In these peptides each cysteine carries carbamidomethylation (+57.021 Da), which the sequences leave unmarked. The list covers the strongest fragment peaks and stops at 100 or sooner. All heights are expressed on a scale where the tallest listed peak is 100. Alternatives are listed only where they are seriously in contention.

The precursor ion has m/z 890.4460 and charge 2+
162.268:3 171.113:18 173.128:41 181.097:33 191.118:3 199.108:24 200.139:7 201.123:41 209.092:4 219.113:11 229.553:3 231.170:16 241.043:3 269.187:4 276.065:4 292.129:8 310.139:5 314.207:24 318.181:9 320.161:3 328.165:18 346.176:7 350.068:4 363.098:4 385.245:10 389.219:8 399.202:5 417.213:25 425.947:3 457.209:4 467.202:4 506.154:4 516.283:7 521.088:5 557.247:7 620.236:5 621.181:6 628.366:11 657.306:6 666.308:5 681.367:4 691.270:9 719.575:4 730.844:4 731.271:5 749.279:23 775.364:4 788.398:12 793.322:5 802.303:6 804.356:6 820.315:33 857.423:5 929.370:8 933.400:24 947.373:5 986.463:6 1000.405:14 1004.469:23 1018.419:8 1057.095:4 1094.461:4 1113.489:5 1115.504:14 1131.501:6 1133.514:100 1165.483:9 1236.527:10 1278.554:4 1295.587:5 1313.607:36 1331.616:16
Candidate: SLIAKDCSEEPTFAVL (99%)
PTMs: only the fixed ones
Chemical formula: C78H126N18O27S
Theoretical neutral mass: 1778.8761 Da
Mass error: +0.8 ppm
Explained intensity: 66%
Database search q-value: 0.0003
Annotation:
internal-AV: 171.113
a2: 173.128
internal-PT-H2O: 181.097
internal-FA-CO: 191.118
internal-PT: 199.108
internal-AK: 200.139
b2: 201.123
internal-FA: 219.113
y2: 231.170
internal-DC: 276.065
b3: 314.207
internal-FAV: 318.181
internal-TFA: 320.161
internal-PTF-H2O: 328.165
internal-PTF: 346.176
internal-DCS: 363.098
b4: 385.245
internal-PTFA: 417.213
internal-CSEE: 506.154
internal-PTFAV: 516.283
b6: 628.366
b12-H2O(2+): 657.306
b12(2+): 666.308
b13-H2O(2+): 730.844
b14(2+): 775.364
b7: 788.398
b8-H2O: 857.423
b9-H2O: 986.463
b9: 1004.469
b10-H2O: 1115.504
b10: 1133.514
b12-H2O: 1313.607
b12: 1331.616

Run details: The material is from Caenorhabditis elegans. Sample conditions: strain: syp-4::ha(ie29); gfp::cosa-1(meIs8); genotype: HA-tagged SYP-4, GFP-tagged COSA-1; material: meiotic nuclei from germline; time: young adult (48 hours after L1); medium: peptone-enriched nematode growth medium with E. coli OP50; treatment: bait: anti-HA antibody (SYP-4::HA); extract: anti-HA immunoprecipitation, in-gel digestion. Cleaved with chymotrypsin.